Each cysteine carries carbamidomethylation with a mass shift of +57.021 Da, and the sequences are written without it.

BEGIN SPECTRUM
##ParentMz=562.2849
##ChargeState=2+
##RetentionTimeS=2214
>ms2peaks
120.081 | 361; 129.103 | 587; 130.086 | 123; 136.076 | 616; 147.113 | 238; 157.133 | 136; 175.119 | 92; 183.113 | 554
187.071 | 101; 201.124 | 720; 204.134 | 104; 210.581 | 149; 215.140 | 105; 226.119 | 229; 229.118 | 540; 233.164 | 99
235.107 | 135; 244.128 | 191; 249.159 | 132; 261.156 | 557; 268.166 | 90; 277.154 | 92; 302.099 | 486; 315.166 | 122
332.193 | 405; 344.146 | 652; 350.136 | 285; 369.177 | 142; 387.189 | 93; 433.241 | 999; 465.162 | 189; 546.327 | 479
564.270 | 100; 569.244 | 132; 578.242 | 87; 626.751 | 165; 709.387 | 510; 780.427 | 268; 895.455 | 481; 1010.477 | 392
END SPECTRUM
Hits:
1) LDDAYITANK [0.99]
Chemical formula: C49H78N12O18 | Precursor error: -0.4 ppm | Intensity explained: 80% | Bonds covered: 9 of 9 | Protein: Serine hydroxymethyltransferase (glyA, Q183G0) | Observed mass: 1122.555 Da
Fragment ions: 433.241 -> y4, 201.124 -> a2, 344.146 -> b3, 136.076 -> imm. Y, 129.103 -> y1-H2O, 261.156 -> y2, 229.118 -> b2, 709.387 -> y6, 302.099 -> internal-DDA, 895.455 -> y8, 546.327 -> y5, 332.193 -> y3, 1010.477 -> y9, 350.136 -> internal-DAY, 780.427 -> y7, 147.113 -> y1, 244.128 -> y2-NH3, 465.162 -> internal-DDAY, 235.107 -> internal-AY, 249.159 -> internal-YI-CO, 130.086 -> y1-NH3, 315.166 -> y3-NH3, 215.140 -> internal-IT, 187.071 -> internal-DA, 277.154 -> internal-YI, 578.242 -> b5

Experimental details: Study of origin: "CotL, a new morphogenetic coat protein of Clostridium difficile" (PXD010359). The sample under study is from Clostridioides difficile 630. The study characterises CotL, a spore coat protein of Clostridioides difficile needed for assembly of the spore coat and exosporium. Shotgun proteomics of purified spores was used to identify spore proteins. Only one run, from strain 630 spores, is deposited here. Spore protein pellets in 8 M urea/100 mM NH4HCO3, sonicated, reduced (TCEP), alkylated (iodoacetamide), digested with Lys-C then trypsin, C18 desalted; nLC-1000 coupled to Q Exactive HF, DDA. Experimental condition: strain: 630; material: spores; extract: total spore proteins, urea 8 M. Proteolysis: trypsin. Instrument used: Q Exactive HF. Fragmentation used: HCD.